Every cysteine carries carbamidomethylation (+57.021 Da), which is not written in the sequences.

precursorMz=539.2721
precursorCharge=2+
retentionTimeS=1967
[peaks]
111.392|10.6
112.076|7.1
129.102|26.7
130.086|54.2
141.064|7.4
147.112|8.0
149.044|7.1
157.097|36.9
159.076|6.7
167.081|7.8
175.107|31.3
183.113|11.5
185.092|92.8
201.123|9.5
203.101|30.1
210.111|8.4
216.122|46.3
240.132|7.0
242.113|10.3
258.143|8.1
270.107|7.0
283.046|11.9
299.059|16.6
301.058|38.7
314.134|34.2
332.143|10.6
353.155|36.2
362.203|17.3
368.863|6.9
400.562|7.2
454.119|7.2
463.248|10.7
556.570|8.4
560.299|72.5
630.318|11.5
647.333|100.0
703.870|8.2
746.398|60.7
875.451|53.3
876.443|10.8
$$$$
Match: TTEVSPTSQK (confident)
PTMs: none | Precursor error: -4.9 ppm | Share of listed intensity explained: 64% | From protein: Complement decay-accelerating factor (CD55, P08174) | Measured neutral mass: 1076.530 Da | Order not fixed by the main ion series: S8-Q9
Annotated peaks: 147.112 [y1], 362.203 [y3], 463.248 [y4], 560.299 [y5], 647.333 [y6], 746.398 [y7], 875.451 [y8], 203.101 [b2], 332.143 [b3], 129.102 [y1-18], 130.086 [y1-17], 258.143 [y2-17], 185.092 [b2-18], 314.134 [b3-18], 175.107 [a2]

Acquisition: The sample analysed here came from Homo sapiens. Ion dissociation was performed by HCD.